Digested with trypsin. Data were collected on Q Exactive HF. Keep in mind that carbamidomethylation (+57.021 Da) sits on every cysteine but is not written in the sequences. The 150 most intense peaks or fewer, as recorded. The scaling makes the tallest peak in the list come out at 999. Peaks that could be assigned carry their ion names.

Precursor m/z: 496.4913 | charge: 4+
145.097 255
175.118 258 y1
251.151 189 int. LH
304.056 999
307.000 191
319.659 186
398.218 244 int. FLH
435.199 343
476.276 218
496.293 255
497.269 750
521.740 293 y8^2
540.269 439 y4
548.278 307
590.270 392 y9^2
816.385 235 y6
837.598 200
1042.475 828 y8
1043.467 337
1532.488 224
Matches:
#1 EELTAFLHPEEFPHMR - high
Precursor mass error: +0.2 ppm
Share of listed intensity explained: 40%
Precursor neutral mass: 1981.936 Da